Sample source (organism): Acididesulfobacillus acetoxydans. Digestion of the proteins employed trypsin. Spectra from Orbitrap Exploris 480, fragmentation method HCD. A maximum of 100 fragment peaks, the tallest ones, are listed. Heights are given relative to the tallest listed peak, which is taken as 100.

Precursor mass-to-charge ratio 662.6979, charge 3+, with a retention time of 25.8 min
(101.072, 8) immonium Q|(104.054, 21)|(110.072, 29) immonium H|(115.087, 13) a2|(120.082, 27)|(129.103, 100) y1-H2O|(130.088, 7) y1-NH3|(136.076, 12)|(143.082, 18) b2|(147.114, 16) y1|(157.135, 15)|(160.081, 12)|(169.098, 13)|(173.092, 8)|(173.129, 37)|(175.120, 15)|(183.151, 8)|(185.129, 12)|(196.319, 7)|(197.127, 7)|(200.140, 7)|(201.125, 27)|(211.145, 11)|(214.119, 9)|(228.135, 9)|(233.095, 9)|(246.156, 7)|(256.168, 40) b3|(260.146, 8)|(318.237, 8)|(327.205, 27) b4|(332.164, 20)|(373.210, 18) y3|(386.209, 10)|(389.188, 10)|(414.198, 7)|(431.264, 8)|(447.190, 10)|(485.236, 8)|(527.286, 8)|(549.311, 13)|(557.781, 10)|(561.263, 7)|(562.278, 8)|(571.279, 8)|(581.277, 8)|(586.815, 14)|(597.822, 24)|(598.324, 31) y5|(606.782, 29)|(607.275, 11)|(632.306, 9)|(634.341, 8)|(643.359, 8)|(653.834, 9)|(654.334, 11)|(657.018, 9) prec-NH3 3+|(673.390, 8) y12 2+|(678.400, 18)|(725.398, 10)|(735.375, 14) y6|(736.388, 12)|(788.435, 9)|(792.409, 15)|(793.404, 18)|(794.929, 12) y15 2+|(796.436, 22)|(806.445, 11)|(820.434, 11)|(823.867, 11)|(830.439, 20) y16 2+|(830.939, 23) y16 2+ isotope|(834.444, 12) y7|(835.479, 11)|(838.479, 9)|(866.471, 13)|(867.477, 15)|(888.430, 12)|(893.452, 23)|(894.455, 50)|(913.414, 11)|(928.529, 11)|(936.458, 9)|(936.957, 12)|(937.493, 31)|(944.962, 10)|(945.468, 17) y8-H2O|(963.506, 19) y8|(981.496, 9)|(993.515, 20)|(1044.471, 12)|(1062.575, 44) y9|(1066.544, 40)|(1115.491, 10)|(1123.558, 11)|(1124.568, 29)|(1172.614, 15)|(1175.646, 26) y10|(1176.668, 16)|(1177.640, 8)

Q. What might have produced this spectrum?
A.
* AALAAGADGLIVEVHPQPEK [high]

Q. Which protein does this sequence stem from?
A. 3-deoxy-8-phosphooctulonate synthase/3-deoxy-7-phosphoheptulonate synthase (DEACI_2591, A0A8S0WZM3), residues 286 to 305.